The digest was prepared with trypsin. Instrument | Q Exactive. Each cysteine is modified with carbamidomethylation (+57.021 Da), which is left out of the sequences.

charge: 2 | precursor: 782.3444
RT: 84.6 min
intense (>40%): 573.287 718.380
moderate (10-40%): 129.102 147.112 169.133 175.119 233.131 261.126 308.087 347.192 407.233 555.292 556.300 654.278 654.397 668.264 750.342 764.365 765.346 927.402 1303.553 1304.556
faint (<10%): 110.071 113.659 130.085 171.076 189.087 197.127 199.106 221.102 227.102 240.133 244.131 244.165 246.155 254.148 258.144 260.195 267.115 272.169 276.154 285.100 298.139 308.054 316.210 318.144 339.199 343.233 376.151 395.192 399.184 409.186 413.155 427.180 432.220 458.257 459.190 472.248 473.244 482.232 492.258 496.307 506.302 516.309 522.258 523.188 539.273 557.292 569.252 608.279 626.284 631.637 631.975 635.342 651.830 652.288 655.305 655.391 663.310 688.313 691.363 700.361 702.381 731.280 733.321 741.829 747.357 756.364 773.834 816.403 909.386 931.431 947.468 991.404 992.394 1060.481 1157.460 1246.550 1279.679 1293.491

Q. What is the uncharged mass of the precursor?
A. Subtract 1.00728 from the m/z and multiply the result by 2: 1562.674 Da.

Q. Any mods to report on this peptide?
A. Yes, it carries oxidation on M1.

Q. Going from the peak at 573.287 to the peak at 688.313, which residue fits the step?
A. The gap equals 115.026 and corresponds to aspartate (D), which has a residue mass of 115.027.

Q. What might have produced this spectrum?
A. M[Oxidation]LGGEEDKDPEAEK, probability 0.99

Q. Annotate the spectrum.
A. 147.112 [y1], 276.154 [y2], 347.192 [y3], 573.287 [y5], 688.313 [y6], 816.403 [y7], 931.431 [y8], 1060.481 [y9], 1246.550 [y11], 1303.553 [y12], 652.288 [y12(2+)], 261.126 [b2], 318.144 [b3], 991.404 [b9], 129.102 [y1-H2O], 130.085 [y1-NH3], 258.144 [y2-H2O], 197.127 [b2-CH4SO], 254.148 [b3-CH4SO], 569.252 [b6-CH4SO], 927.402 [b9-CH4SO], 233.131 [a2], 750.342 [precursor-CH4SO(2+)], 773.834 [precursor-NH3(2+)], 298.139 [int(PEA)], 427.180 [int(PEAE)], 1304.556 [y12+i]

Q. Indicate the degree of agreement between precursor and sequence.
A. The calculated value is m/z 782.3458, and the resulting error is -1.8 ppm.

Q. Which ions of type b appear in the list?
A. b2, b3 and b9.